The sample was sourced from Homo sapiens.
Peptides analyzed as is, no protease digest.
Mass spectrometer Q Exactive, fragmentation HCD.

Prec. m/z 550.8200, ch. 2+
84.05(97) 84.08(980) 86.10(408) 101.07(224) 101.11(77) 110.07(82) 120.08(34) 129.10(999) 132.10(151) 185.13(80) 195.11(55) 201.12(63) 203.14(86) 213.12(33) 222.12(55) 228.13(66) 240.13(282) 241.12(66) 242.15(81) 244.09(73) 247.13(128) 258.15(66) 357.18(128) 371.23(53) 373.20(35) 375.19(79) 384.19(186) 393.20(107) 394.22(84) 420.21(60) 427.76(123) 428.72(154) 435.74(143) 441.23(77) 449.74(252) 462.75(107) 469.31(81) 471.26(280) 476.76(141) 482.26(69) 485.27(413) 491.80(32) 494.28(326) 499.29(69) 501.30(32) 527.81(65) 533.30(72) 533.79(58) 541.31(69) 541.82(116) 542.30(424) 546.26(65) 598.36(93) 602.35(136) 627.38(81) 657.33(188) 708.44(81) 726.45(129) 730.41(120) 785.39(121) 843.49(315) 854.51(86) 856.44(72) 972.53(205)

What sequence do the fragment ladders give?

The neutral mass is 1099.625 Da for the 2+ precursor at m/z 550.8200.

y ladder as read from the C-terminus, with water plus a proton (19.018) as the base:
y1 132.10: +113.08 = L/I
y2 247.13: +115.03 = D
y3 375.19: +128.06 = Q
y5 602.35: +227.16 = a gap that may be K + V (this step gives no order)
y6 730.41: +128.06 = Q
y7 843.49: +113.08 = L/I
y8 972.53: +129.04 = E
Gap from the last y ion to MH+: 128.10 = K

Beginning at a proton (1.007), read the b ions from the N-terminus:
b2 258.15: +257.14 = a gap that may be E + K, or R + T (this step gives no order)
b3 371.23: +113.08 = L/I
b4 499.29: +128.06 = Q
b5 627.38: +128.09 = K
b6 726.45: +99.07 = V
b7 854.51: +128.06 = Q
Beyond the last b ion, up to the whole peptide (MH+, less water): 228.11 = a gap that may be D + L/I, or E + V, or M + P (this step gives no order)

Answer: the peptide is KELQKVQDI, with calculated mass 1099.624 Da. Note that the steps do not separate L from I.

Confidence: very high
What each peak is:
ion	m/z
E-H2O immonium	84.05
K-NH3 immonium	84.08
L/I immonium	86.10
Q immonium	101.07
a1	101.11
y1	132.10
int VQ	228.13
b2-H2O	240.13
b2-NH3	241.12
int LQ	242.15
int QD	244.09
y2	247.13
b2	258.15
y3-H2O	357.18
b3	371.23
y3	375.19
b7++	427.76
int LQKV	469.31
b8-NH3++	476.76
b4-NH3	482.26
b8++	485.27
b4	499.29
precursor-H2O++	541.82
precursor-NH3++	542.30
y5	602.35
b5	627.38
b6-H2O	708.44
b6	726.45
y6	730.41
y7	843.49
b7	854.51
y8	972.53